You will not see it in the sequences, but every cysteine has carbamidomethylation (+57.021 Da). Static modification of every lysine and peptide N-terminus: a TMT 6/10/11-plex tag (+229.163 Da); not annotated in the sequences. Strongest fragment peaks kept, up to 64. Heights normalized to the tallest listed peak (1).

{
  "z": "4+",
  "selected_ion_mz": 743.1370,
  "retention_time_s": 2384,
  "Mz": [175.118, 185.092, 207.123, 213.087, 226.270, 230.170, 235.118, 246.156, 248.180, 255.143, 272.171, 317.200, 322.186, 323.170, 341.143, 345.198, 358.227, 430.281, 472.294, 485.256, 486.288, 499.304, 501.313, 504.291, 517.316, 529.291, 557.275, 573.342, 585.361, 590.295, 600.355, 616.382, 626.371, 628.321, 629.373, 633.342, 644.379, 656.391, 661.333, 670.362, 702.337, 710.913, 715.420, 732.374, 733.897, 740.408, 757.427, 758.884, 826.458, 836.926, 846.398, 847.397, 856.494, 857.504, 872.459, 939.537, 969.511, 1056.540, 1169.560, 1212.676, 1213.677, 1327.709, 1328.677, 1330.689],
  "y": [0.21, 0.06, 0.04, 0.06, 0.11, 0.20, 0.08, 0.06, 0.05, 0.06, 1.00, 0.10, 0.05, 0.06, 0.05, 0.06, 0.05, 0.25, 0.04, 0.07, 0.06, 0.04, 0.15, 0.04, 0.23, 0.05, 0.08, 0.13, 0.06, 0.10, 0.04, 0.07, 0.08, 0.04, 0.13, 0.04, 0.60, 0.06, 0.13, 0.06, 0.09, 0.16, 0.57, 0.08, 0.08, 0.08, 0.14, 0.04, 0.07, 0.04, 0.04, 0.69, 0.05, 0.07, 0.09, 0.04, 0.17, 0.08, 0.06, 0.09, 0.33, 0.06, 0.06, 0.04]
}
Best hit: DSTGAADPPQPHIVGIQSPDQQAALAR [0.99]
Molecular formula: C124[13C]4H206N37[15N]O43
Matched intensity: 41%
Cleavages seen: 18 of 26
Taxon: Homo sapiens
Measured neutral mass: 2968.519 Da
Residues the ladder does not order: S2-G4, P8-Q10, P11-H12, V14-G15, I16-Q17, A24-L25
Fragment matches: {"175.118": "y1", "230.170": "tag ion", "246.156": "y2", "317.200": "a1", "323.170": "internal PPQ", "341.143": "internal PDQ", "345.198": "b1", "430.281": "y4", "485.256": "y9 2+", "501.313": "y5", "504.291": "internal PHIVG", "590.295": "b4", "629.373": "y6", "633.342": "a5", "661.333": "b5", "670.362": "internal PPQPHI", "702.337": "b12 2+", "732.374": "b6", "740.408": "y7-NH3", "757.427": "y7", "758.884": "b13 2+", "836.926": "b15 2+", "847.397": "b7", "872.459": "y8", "969.511": "y9", "1056.540": "y10", "1169.560": "b10"}

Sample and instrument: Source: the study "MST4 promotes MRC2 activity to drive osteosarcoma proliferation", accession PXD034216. Sample: Homo sapiens. Sample details: strain: SaOS-2; material: osteosarcoma cells; tmt mix: MST4 overexpression and empty vector control, three replicates each. enzyme=trypsin. How were the spectra acquired? On Orbitrap Fusion, using HCD.